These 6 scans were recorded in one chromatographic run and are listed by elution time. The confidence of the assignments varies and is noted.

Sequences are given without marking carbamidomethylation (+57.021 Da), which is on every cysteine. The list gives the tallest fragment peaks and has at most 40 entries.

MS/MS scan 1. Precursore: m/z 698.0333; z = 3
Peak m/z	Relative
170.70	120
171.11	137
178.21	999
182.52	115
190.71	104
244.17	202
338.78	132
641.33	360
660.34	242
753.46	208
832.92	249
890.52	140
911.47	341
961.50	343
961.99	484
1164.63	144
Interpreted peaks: y2 +PK (244.17) | y6 (753.46) | y7 +H (890.52) | y13++ (832.92) | y16++ +TGV (961.50) | y16+++ (641.33) | b2 +GI (171.11)
Best hit: GITGVEDKESWHGK(gg)PLPK (very likely, 90%)
Theoretical neutral mass: 2091.0749 Da
Bond coverage: 5 of 17
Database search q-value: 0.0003
Order not fixed by the main ion series: G1-I2, T3-V5, E6-W11, G13-L16, P17-K18

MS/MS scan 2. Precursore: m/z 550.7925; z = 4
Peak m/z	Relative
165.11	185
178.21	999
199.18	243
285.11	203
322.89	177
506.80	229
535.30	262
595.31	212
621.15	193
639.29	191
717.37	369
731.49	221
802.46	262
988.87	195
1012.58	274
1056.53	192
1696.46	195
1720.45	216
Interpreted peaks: y6 (802.46) | y8 +PL (1012.58) | y8++ (506.80) | y9++ +G (535.30)
Best hit: KKDDETVDSLGPLEK(gg)GQVK (toss-up, 50%); else KKDDETVDSLGPLEKGQVK(gg) (long shot, 10%)

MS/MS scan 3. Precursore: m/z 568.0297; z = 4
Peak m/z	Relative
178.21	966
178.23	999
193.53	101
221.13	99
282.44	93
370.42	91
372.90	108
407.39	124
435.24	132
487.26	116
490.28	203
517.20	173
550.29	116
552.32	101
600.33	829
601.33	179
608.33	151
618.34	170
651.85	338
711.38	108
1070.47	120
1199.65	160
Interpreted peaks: y4 (490.28) | y5 +Q (618.34) | y9 (1199.65) | y9++ (600.33) | b4 (517.20)
Best hit: HTM(ox)MFSATFPK(gg)EIQMLAR (long shot, 30%); else HTMM(ox)FSATFPK(gg)EIQMLAR (long shot, 30%)

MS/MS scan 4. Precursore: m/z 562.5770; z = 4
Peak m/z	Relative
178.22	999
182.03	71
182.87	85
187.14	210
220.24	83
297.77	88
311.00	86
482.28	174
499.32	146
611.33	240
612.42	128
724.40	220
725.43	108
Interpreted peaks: y4 (482.28) | y5 +E (611.33) | y6 +L (724.40) | b5 (499.32)
Best hit: KALSVLK(gg)EQLEAVLEGHLR (very likely, 85%)
Theoretical neutral mass: 2246.2747 Da
Bond coverage: 4 of 18
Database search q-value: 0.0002
Order not fixed by the main ion series: K1-V5, L6-V13, G16-R19

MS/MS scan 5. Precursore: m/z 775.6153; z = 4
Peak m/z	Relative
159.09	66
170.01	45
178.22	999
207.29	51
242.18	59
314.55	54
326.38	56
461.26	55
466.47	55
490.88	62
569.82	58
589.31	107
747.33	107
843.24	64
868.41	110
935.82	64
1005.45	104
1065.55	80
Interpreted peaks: y3 +WQK (461.26) | y5 +GA (589.31) | y8 +DDW (1005.45) | b6 (868.41) | W immonium (159.09)
Best hit: SFIK(gg)DYPVVSIEDPFDQDDWGAWQK (toss-up, 60%)

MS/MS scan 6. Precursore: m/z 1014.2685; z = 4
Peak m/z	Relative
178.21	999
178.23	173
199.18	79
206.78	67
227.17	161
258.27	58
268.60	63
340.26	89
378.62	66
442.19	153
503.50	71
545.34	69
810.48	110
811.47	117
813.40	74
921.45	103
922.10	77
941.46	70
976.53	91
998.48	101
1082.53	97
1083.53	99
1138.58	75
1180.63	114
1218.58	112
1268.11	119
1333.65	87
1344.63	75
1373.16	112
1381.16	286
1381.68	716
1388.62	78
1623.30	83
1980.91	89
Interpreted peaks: y11 (1344.63) | y18++ (1138.58) | y19++ +C (1218.58) | y20++ +V (1268.11) | y22++ +PE (1381.16) | b2 +IL (227.17) | b3 +L (340.26) | b10 (1180.63) | a2 (199.18)
Best hit: ILLLQNDPCLLPEVCLLYNK(gg)GEALYGYCNLKDK (toss-up, 50%); else ILLLQNDPCLLPEVCLLYNKGEALYGYCNLK(gg)DK (long shot, 35%)

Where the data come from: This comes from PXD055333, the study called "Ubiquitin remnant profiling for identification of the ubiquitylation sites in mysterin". organism=Homo sapiens. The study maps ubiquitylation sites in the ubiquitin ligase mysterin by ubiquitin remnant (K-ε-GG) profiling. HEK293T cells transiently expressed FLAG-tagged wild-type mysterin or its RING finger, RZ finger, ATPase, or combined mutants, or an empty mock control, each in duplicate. Enzyme: trypsin. Instrument: Orbitrap Fusion Lumos (fragmentation by HCD).